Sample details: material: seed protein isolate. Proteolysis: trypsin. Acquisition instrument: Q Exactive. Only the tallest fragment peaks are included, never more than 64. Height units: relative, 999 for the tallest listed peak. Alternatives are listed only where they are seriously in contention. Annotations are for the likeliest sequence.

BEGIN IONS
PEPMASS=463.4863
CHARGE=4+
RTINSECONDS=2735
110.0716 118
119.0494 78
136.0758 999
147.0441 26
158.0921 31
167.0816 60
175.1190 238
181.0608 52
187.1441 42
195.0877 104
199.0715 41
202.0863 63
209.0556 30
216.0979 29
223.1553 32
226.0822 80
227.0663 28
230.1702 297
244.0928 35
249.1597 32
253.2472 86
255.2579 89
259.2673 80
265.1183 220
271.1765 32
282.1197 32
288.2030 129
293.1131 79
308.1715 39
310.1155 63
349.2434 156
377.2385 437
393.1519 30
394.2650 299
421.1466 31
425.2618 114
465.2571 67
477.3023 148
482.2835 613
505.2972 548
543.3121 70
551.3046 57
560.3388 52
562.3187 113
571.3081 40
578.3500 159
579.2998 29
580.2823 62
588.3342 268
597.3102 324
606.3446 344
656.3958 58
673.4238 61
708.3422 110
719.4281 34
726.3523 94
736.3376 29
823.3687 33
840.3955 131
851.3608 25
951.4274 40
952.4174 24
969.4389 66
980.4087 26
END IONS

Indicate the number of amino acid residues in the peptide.
A total of 13 residues.

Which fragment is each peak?
175.1190: y1 +R
288.2030: y2 +I
425.2618: y3 +H
482.2835: y4 +G
597.3102: y5 +N[Deamidated]
726.3523: y6 +E
840.3955: y7 +N
969.4389: y8 +E
377.2385: b1 +[TMT6plex]-F
505.2972: b2 +Q
606.3446: b3 +T
719.4281: b4 +L
158.0921: y1-NH3
271.1765: y2-NH3
465.2571: y4-NH3
580.2823: y5-NH3
708.3422: y6-H2O
823.3687: y7-NH3
951.4274: y8-H2O
952.4174: y8-NH3
588.3342: b3-H2O
349.2434: a1
477.3023: a2
578.3500: a3
195.0877: GH internal
216.0979: EN-CO internal
226.0822: EN-H2O internal
244.0928: EN internal
265.1183: YE-CO internal
293.1131: YE internal
308.1715: GHI internal
310.1155: N[Deamidated]GH internal
110.0716: H immonium
136.0758: Y immonium
230.1702: whole tag

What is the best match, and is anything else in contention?
[TMT6plex]-FQTLYENEN[Deamidated]GHIR, 99%

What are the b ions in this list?
b1, b2, b3 and b4.

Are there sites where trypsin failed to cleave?
No, none.

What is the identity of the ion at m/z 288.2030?
The ion y2 accounts for m/z 288.2030: the last 2 residues (IR), charge 1+.

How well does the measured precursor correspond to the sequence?
That is an error of 0.0 ppm, since the calculated m/z is 463.4863.